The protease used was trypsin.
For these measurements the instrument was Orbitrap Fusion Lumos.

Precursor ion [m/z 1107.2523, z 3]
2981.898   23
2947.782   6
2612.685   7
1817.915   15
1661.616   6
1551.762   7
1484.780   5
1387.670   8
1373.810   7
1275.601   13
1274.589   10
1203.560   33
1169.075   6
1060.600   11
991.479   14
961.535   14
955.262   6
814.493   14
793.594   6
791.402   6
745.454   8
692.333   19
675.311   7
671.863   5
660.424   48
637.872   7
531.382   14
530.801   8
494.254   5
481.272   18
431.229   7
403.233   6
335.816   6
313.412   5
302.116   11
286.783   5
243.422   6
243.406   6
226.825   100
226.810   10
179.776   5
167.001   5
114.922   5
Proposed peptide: (+304.21)-ILEPGM(+15.99)VLTVEPGLYIAPDAEVPEQYR - 0.99
PTMs: a TMTpro tag on the N-terminus and oxidation on M6
Formula: C145[13C]7H240N32[15N]2O46S
Calculated monoisotopic mass: 3318.7382 Da
Error: -0.9 ppm
Explained intensity: 47%
Cleavages seen: 13 of 26
Order taken from the database: I1-L2, P4-G5, L8-V10, P12-Y15, P18-D19, A20-E21, P23-R27
Matched peaks: 302.116 is internal PGM(+15.99); 431.229 is internal PGLY; 531.382 is b2; 660.424 is b3; 675.311 is y5-17; 692.333 is y5; 791.402 is y6; 814.493 is b5; 961.535 is b6; 991.479 is y8; 1060.600 is b7; 1203.560 is y10; 1274.589 is y11; 1275.601 is y11 iso1; 1373.810 is b10; 1387.670 is y12; 1817.915 is y16